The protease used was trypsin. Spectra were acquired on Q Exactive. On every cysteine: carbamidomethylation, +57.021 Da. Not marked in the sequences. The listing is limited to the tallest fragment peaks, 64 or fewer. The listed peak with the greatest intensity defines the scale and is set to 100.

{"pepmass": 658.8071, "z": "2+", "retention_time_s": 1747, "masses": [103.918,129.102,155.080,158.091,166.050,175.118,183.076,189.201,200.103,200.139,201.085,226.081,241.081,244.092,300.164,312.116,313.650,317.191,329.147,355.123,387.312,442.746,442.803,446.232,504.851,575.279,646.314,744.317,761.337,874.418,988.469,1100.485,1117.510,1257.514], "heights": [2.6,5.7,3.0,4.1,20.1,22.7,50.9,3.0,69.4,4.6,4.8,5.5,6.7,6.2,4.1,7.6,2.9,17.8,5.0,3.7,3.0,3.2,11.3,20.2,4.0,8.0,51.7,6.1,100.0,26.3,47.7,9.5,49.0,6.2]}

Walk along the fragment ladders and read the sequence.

Precursor m/z = 658.8071, charge = 2+, neutral mass = 1315.600 Da.

Starting from water plus a proton (19.018), the y series reads from the C-terminus:
y1 175.118: +156.100 = R
y3 317.191: +142.073 = tentatively A + A
y4 446.232: +129.041 = E
y5 575.279: +129.047 = E
y6 646.314: +71.035 = A
y7 761.337: +115.023 = D
y8 874.418: +113.081 = L/I
y9 988.469: +114.051 = N
y10 1117.510: +129.041 = E
The gap from the last y ion to the whole peptide (MH+) is 199.10, which corresponds to a gap that may be A + Q (this step gives no order)

b ions: N-terminus first, starting mass one proton (1.007):
b2 200.103: +199.096 = a gap that may be A + Q (this step gives no order)
b3 329.147: +129.044 = E

Result: [199.096 Da]ENLDAEE[142.073 Da]R, incomplete where a mass is shown. Leu and Ile weigh the same, so both are written L.

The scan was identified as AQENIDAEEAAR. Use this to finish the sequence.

199.096 Da is AQ, whose residues add up to 199.096.
142.073 Da is AA, whose residues add up to 142.074.
Its calculated mass is 1315.600 Da, and the precursor gives 1315.600.

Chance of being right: 99%
Fragment ions:
158.091 → y1-NH3
175.118 → y1
183.076 → b2-NH3
200.103 → b2
201.085 → int AE
226.081 → int EN-H2O
244.092 → int EN
300.164 → y3-NH3
312.116 → b3-NH3
317.191 → y3
329.147 → b3
446.232 → y4
575.279 → y5
646.314 → y6
744.317 → y7-NH3
761.337 → y7
874.418 → y8
988.469 → y9
1100.485 → y10-NH3
1117.510 → y10